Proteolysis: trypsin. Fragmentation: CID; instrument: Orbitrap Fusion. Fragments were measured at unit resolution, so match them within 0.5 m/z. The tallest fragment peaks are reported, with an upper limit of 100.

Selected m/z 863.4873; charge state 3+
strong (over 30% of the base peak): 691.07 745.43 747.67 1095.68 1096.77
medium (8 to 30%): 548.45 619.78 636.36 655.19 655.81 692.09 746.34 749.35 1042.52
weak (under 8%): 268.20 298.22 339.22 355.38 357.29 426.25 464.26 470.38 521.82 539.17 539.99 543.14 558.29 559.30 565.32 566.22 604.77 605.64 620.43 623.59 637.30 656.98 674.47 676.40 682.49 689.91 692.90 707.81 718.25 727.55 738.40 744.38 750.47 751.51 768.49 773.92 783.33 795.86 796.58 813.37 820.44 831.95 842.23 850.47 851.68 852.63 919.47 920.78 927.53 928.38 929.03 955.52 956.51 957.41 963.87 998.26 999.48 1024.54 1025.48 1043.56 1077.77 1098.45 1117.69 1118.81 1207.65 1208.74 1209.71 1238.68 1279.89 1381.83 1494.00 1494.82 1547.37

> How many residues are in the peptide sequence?
A total of 25 residues.

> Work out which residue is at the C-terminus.
It is arginine (R).

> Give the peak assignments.
559.30 y5, 464.26 y9^2, 1095.68 y11 +PA, 548.45 y11^2, 1208.74 y12 +L, 604.77 y12^2, 773.92 y16^2, 674.47 b5, 745.43 b6 +A, 955.52 b8 +PI, 1042.52 b9 +S, 619.78 b11^2 +PV, 655.81 b12^2 +A, 691.07 b13^2 +A, 1494.00 b14 +L, 747.67 b14^2, 1024.54 b9-H2O, 746.34 b6 13C, 956.51 b8 13C, 1043.56 b9 13C, 1096.77 y11 13C, 1209.71 y12 13C, 1494.82 b14 13C

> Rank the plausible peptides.
(tmt)-GAANMAPISPVAALPAPLSAEAALR
Match confidence: firm, 99%

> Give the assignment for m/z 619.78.
The ion b11^2 gives the peak at m/z 619.78; it corresponds to the first 11 residues (GAANMAPISPV), charge 2+.

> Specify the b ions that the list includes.
b5, b6, b8, b9, b11, b12, b13 and b14.

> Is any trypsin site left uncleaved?
None present.